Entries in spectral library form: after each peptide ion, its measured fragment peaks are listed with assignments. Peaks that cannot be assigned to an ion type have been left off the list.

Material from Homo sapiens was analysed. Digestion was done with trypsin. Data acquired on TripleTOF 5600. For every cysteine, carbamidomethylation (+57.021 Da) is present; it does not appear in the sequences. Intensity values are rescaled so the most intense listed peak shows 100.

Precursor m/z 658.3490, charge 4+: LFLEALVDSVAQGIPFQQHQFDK
233.170 [6](a2) 245.128 [5](internal PF) 261.155 [19](b2) 390.206 [6](internal FLE) 427.257 [6](internal LEAL)
503.296 [6](b4) 537.264 [5](y4) 574.328 [19](b5) 578.781 [7](y9-H2O 2+) 587.791 [43](y9 2+)
638.308 [7](internal PFQQH) 672.849 [12](y11 2+) 674.325 [12](y5) 687.395 [12](b6) 728.354 [6](y12-NH3 2+)
772.391 [13](y13 2+) 786.494 [8](b7) 901.521 [5](b8) 930.461 [7](y7) 970.535 [15](b9-H2O)
972.505 [5](y17 2+) 1077.519 [8](y8) 1174.587 [100](y9) 1344.661 [8](y11)
ID confidence: confident

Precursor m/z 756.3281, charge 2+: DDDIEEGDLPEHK
86.095 [5](imm L/I) 110.071 [13](imm H) 130.088 [5](y1-NH3) 203.064 [9](a2) 231.059 [42](b2)
266.165 [19](y2-H2O) 284.173 [36](y2) 328.073 [8](b3-H2O) 346.091 [100](b3) 346.154 [5](internal PEH-H2O)
364.167 [14](internal PEH) 431.178 [11](a4) 441.161 [6](b4-H2O) 459.181 [8](b4) 492.262 [15](y4-H2O)
510.262 [52](y4) 588.225 [12](b5) 605.337 [5](y5-H2O) 623.360 [31](y5) 738.386 [6](y6)
795.404 [36](y7) 906.445 [16](y8-H2O) 924.440 [10](y8) 1035.461 [10](y9-H2O) 1053.486 [41](y9)
1166.581 [8](y10)
ID confidence: confident